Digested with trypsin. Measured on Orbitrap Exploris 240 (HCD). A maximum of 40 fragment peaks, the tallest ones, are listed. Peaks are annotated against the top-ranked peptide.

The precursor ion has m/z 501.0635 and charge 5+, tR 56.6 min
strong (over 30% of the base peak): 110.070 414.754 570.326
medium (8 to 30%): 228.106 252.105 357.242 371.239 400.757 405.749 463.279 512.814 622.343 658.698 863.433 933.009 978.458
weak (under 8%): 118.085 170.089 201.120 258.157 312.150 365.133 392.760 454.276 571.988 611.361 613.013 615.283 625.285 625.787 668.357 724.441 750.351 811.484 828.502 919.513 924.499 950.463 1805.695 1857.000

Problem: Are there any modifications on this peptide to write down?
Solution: The answer is yes: a TMT 6/10/11-plex tag on the N-terminus.

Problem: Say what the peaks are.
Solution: imm(H) = 110.070, y_1 = 118.085, LS internal = 201.120, NH internal = 252.105, b_2++ = 258.157, PVD internal = 312.150, b_4++ = 371.239, b_5-H2O++ = 405.749, b_5++ = 414.754, b_6-H2O++ = 454.276, b_6++ = 463.279, b_7++ = 512.814, b_8++ = 570.326, b_3-NH3 = 611.361, b_14+++ = 622.343, y_10++ = 625.285, y_10++ M+1 = 625.787, b_4-NH3 = 724.441, b_5 = 828.502, b_14-NH3++ = 924.499, b_14++ = 933.009

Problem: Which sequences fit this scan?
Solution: [TMT6plex]-REILSPVDIIDRNNHHNMV 0.99